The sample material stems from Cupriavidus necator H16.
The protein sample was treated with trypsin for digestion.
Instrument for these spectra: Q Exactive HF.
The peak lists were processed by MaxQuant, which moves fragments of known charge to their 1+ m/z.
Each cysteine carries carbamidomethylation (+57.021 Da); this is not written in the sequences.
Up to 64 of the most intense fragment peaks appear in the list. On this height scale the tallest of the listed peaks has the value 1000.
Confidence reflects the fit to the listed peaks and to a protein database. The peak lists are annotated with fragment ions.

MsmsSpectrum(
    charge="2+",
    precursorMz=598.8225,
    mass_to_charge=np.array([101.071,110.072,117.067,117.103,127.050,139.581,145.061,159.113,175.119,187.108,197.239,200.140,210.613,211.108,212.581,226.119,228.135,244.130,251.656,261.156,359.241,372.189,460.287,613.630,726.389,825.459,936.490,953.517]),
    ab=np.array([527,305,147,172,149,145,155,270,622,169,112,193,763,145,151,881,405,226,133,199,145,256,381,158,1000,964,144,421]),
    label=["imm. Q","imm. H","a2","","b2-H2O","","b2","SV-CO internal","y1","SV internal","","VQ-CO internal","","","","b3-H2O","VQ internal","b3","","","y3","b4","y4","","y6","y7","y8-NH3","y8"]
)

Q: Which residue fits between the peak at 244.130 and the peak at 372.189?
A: A residue mass of 128.059, that of glutamine (Q), matches the observed gap of 128.059.

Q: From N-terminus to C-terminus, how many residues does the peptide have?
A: Residues: 11.

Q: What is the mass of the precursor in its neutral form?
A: 1195.630 Da = 2 × (m/z − 1.00728).

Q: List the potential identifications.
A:
1. GSVQVEHTLAR	near certain, 99%

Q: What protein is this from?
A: Isocitrate lyase (iclB, Q0K9J7), residues 37 to 47.